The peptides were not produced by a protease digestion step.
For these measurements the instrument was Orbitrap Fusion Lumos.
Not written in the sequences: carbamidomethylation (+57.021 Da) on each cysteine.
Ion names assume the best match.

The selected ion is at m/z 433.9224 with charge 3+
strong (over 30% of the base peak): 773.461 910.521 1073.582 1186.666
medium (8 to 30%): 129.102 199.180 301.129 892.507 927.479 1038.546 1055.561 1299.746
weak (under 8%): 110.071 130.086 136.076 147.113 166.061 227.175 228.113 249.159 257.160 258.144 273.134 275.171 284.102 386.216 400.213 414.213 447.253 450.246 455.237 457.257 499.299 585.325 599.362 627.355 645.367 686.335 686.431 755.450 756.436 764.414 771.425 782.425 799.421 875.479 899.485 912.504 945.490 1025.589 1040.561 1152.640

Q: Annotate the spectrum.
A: y(1) +K 147.113, y(2) +Q 275.171, y(6) 686.431, y(7) +S 773.461, y(8) +H 910.521, y(9) +Y 1073.582, y(10) +I 1186.666, b(2) +LI 227.175, b(8) 912.504, b(9) +I 1025.589, y(1)-H2O 129.102, y(1)-NH3 130.086, y(2)-H2O 257.160, y(2)-NH3 258.144, y(7)-H2O 755.450, y(7)-NH3 756.436, y(8)-H2O 892.507, y(8)-NH3++ 447.253, y(10)-NH3++ 585.325, a(2) 199.180, p 1299.746, internal-YH-CO 273.134, internal-YH 301.129, internal-SARA 386.216, internal-IYH 414.213, imm. H 110.071, imm. Y 136.076

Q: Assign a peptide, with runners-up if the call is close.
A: LIYHSARAIQK
Probability correct: 0.99
Not ruled out: none

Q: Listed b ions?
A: b2, b8 and b9.

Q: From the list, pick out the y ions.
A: y1, y2, y6, y7, y8, y9 and y10.

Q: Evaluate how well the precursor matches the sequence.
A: Calculated m/z 433.9226 implies an error of -0.4 ppm.